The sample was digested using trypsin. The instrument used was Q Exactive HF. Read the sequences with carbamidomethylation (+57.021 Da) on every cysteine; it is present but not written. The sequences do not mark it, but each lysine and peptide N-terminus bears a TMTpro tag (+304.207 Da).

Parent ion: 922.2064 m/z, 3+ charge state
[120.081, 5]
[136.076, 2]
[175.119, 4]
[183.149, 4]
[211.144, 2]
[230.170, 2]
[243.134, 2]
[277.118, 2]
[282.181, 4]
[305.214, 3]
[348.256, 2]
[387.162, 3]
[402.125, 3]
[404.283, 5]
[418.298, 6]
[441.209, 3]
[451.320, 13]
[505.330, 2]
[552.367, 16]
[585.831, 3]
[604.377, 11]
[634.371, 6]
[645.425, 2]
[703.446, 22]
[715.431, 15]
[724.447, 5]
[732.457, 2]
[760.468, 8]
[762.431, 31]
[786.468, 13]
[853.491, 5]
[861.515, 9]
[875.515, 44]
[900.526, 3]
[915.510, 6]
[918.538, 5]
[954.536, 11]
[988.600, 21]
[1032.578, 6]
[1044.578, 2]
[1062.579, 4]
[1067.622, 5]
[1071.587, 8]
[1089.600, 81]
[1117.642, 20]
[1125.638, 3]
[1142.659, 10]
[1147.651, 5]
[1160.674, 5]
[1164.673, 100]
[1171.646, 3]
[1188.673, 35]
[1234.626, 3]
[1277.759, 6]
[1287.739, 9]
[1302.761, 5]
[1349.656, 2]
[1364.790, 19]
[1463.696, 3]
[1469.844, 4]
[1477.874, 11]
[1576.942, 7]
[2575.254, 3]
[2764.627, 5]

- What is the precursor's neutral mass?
  Take the m/z, subtract 1.00728, multiply what remains by 3, and you get 2763.597 Da.

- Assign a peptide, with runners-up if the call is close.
  LWVGTGNGVVISIPLTETVVLHR [99%]

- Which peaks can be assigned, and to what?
  175.119 y1; 183.149 int(IP-CO); 211.144 int(IP); 305.214 whole tag; 418.298 b1; 604.377 b2; 703.446 b3; 724.447 y6; 760.468 b4; 853.491 y7; 861.515 b5; 900.526 b6-H2O; 918.538 b6; 954.536 y8; 1032.578 b7; 1067.622 y9; 1071.587 b8-H2O; 1089.600 b8; 1147.651 y10-NH3; 1160.674 a9; 1164.673 y10; 1171.646 b9-NH3; 1188.673 b9; 1277.759 y11; 1287.739 b10; 1364.790 y12; 1469.844 b12-H2O; 1477.874 y13; 1576.942 y14